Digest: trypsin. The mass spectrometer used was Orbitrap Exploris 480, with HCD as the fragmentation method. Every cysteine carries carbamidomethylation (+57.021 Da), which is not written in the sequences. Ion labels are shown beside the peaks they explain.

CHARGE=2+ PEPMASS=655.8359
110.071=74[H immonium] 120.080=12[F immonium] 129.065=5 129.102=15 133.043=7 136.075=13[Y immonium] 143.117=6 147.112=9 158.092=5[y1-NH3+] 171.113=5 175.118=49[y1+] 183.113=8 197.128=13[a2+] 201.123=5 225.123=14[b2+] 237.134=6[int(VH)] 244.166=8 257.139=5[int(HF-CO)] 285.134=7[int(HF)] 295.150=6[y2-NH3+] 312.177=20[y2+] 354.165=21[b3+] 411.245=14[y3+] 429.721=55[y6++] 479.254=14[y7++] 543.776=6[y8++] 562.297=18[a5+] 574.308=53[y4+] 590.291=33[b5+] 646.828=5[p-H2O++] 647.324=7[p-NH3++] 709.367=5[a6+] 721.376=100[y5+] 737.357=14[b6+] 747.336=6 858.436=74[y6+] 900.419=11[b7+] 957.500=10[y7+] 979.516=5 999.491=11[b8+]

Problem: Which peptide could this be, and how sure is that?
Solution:
  [Gln->pyro-Glu]-QIEVHFYVHR - very strong

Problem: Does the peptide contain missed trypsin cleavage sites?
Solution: Missed cleavages: none.

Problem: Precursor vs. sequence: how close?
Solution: The calculated m/z equals 655.8357; accordingly, the error equals +0.4 ppm.

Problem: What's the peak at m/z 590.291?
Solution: At m/z 590.291: b5+, corresponding to the first 5 residues (QIEVH), charge 1+.